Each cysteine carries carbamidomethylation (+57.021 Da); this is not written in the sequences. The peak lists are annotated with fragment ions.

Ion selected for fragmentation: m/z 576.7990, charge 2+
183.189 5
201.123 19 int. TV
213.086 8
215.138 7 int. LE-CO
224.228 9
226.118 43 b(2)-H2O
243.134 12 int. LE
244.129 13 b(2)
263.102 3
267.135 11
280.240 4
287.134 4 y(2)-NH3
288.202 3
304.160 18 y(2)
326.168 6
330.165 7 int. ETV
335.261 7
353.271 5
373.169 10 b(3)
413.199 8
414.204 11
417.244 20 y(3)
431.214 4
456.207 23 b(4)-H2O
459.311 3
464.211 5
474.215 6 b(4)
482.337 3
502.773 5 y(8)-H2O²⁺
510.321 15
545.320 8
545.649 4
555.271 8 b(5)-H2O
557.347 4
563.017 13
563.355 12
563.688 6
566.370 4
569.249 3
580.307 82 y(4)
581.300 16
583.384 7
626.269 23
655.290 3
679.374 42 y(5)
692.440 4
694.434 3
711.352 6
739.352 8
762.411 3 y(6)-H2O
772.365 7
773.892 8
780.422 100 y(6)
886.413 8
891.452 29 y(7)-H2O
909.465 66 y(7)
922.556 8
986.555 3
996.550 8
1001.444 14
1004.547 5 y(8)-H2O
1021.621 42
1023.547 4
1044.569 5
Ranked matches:
1) (carb)-SLETVYLER	0.99
Modifications: carbamylation on the N-terminus | Molecular formula: C50H81N13O18 | Calculated monoisotopic mass: 1151.5823 Da | Mass error: +1.0 ppm | Bond coverage: 6 of 8 | Protein: Protein phosphatase 1 regulatory subunit 7 (PPP1R7, Q15435) | Protein positions: 322-330 | Organism: Homo sapiens | Precursor neutral mass: 1151.583 Da

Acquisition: The sample derives from Homo sapiens. Protein cleavage by trypsin. MS2 fragmentation method: HCD.